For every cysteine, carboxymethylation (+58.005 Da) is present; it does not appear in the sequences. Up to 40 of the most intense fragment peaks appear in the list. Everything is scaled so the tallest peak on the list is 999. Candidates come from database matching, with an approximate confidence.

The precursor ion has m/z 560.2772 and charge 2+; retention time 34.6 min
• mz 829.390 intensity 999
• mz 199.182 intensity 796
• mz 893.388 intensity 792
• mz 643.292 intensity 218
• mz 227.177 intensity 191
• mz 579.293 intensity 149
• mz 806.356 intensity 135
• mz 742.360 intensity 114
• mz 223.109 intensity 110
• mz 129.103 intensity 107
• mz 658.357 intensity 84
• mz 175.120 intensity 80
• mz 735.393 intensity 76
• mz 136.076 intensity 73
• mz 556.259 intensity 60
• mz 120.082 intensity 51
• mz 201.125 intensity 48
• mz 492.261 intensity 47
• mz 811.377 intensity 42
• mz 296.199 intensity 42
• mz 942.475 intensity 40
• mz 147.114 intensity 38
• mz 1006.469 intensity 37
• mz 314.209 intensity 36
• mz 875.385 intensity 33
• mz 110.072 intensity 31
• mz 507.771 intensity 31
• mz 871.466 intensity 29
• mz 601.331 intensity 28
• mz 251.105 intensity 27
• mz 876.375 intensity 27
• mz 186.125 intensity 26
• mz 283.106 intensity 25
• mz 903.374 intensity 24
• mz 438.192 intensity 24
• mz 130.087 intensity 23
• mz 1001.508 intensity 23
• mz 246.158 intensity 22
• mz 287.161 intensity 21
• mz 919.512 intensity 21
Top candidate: LISYSYM(+15.99)AR (almost certain)
Modified residues: oxidation on M7; Formula: C50H78N12O15S; Monoisotopic mass: 1118.5430 Da; Precursor error: -2.8 ppm; Intensity explained: 85%; Bonds covered: 7 of 8; Order taken from the database: Y6-M7
What each peak is: immonium Y = 136.076 | y1 = 175.120 | a2 = 199.182 | int. IS = 201.125 | int. SY-CO = 223.109 | b2 = 227.177 | y2 = 246.158 | int. SY = 251.105 | b3-H2O = 296.199 | b3 = 314.209 | y7-H2O 2+ = 438.192 | y4-CH4SO = 492.261 | y4 = 556.259 | y5-CH4SO = 579.293 | y5 = 643.292 | y6-CH4SO = 742.360 | y6 = 806.356 | y7-CH4SO = 829.390 | y7-H2O = 875.385 | y7 = 893.388 | y8-CH4SO = 942.475 | y8 = 1006.469

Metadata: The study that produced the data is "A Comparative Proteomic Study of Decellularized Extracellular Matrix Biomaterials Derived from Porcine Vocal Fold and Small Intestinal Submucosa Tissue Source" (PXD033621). The material is from Sus scrofa. Recorded for this sample: material: vocal fold; treatment: decellularized. Protease for the digest: trypsin. For these measurements the instrument was Orbitrap Fusion.